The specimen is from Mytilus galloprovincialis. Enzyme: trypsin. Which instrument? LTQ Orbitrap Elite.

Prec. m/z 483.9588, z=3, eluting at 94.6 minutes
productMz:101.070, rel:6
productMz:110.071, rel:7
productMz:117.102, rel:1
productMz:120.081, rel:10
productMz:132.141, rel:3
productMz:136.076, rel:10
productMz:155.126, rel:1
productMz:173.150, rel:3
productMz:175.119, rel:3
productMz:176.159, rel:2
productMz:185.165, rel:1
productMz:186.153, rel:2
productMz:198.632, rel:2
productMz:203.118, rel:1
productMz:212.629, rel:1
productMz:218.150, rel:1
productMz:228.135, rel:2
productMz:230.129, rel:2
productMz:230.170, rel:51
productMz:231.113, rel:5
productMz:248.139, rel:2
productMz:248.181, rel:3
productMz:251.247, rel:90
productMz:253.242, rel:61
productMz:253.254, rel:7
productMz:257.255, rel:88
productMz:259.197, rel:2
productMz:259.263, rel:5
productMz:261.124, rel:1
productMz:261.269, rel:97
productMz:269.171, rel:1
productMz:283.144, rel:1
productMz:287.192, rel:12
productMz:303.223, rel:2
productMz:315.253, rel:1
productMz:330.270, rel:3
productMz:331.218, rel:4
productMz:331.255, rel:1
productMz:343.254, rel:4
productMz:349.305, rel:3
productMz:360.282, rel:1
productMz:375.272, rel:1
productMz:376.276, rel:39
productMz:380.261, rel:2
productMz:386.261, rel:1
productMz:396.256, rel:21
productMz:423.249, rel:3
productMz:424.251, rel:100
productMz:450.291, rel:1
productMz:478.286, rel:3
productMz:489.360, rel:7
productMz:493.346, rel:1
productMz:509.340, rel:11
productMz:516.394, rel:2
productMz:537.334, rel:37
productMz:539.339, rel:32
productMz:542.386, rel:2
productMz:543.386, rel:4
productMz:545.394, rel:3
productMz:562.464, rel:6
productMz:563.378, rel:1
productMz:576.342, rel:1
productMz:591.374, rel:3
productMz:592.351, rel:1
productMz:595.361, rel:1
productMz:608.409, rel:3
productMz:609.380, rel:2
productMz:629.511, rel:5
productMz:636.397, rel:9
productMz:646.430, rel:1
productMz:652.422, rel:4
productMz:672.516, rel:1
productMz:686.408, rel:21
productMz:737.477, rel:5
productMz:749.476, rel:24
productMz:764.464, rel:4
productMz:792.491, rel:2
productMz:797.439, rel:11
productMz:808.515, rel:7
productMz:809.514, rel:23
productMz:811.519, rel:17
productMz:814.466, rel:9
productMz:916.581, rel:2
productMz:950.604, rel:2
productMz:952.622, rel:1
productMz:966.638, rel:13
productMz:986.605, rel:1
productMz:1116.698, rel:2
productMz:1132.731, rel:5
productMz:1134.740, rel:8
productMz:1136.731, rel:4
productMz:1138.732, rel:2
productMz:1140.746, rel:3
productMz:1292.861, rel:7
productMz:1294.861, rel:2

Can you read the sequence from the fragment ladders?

The 3+ precursor ion, m/z 483.9588, has neutral mass 1448.855 Da.

y ladder, starting at 19.018 for water plus a proton, read from the C-terminus:
y1 376.276: +357.258 = K(+229.16)
y2 539.339: +163.063 = Y
y3 686.408: +147.069 = F
y4 814.466: +128.058 = Q
What is left from the last y ion to MH+: 635.40 = a stretch that the mass alone does not identify

The b-ion series, read from the N-terminus, with a start of 1.007 (one proton):
b1 287.192: +286.185 = G with the terminal +229.16
b2 424.251: +137.059 = H
b3 537.334: +113.083 = L/I
b4 636.397: +99.063 = V
b5 764.464: +128.067 = Q
Between the last b ion and the whole peptide (MH+ - H2O): 667.39 = a stretch that the mass alone does not identify

Peptide match [TMT6plex]-GHLVQFYK[TMT6plex]; calc. mass 1448.855 Da. The masses do not tell L from I, so that choice is not read from the ladders.

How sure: almost certain
Fragment assignments: 101.070 Imm-Q | 110.071 Imm-H | 120.081 Imm-F | 136.076 Imm-Y | 212.629 b2 2+ | 230.170 intact tag | 259.197 a1 | 269.171 b3 2+ | 287.192 b1 | 376.276 y1 | 396.256 a2 | 424.251 b2 | 478.286 parent-NH3 3+ | 509.340 a3 | 537.334 b3 | 539.339 y2 | 608.409 a4 | 636.397 b4 | 686.408 y3 | 764.464 b5 | 797.439 y4-NH3 | 814.466 y4